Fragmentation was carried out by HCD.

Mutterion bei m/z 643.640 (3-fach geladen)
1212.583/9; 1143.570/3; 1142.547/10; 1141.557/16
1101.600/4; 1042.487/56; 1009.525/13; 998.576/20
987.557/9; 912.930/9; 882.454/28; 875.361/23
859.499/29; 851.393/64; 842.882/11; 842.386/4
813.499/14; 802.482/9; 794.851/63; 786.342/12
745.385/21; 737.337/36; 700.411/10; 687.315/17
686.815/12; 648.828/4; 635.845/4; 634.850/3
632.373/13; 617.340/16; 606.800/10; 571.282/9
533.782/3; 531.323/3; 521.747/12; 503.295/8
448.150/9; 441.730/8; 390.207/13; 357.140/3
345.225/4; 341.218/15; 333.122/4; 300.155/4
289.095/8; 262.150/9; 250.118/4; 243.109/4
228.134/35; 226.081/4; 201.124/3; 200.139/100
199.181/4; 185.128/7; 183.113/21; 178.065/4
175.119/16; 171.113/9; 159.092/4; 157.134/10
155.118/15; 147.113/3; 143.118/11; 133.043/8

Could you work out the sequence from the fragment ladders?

Precursor at m/z 643.640 and 3+, hence neutral mass 1927.898 Da.

y series, C-terminal residue first, counted from water plus a proton (19.018):
y1 175.119: +156.101 = R
y2 262.150: +87.031 = S
y3 390.207: +128.057 = Q
y4 503.295: +113.088 = L/I
y5 617.340: +114.045 = N
y6 745.385: +128.045 = Q
y7 882.454: +137.069 = H
y8 1042.487: +160.033 = C(+57.02)
y9 1141.557: +99.070 = V
y10 1212.583: +71.026 = A
Between the last y ion and the whole peptide (MH+): 716.32 = an unread stretch

b-ion ladder, read starting at the N-terminus, from a single proton (1.007):
b2 228.134: +227.127 = a gap, perhaps A + R, or L/I + N, or Q + V
b3 341.218: +113.084 = L/I

b 341.218 plus y 1212.583 differs from the neutral mass plus two protons by 376.11 = an unread stretch

Reading, N- to C-terminus: [227.127]L[376.11]AVC(+57.02)HQNLQSR (unresolved stretches are given as masses). Leu and Ile weigh the same, so both are written L.

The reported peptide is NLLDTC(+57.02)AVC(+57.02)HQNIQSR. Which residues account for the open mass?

Gap 227.127 -> NL (227.127)
Gap 376.11 -> DTC(+57.02) (376.105)
Peptide mass: 1927.899 Da (calculated).

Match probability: 99%
Labelled peaks:
133.043,imm C(cam)
143.118,internal AV-CO
171.113,internal AV
175.119,y1
200.139,a2
228.134,b2
243.109,internal QN
262.150,y2
333.122,internal TC(+57.02)A
341.218,b3
390.207,y3
441.730,y7^2
448.150,internal DTC(+57.02)A
503.295,y4
521.747,y8^2
571.282,y9^2
606.800,y10^2
617.340,y5
686.815,y11^2
687.315,y11^2 13C
737.337,y12^2
745.385,y6
786.342,y13-NH3^2
794.851,y13^2
842.386,y14-H2O^2
842.882,y14-NH3^2
851.393,y14^2
882.454,y7
1042.487,y8
1141.557,y9
1212.583,y10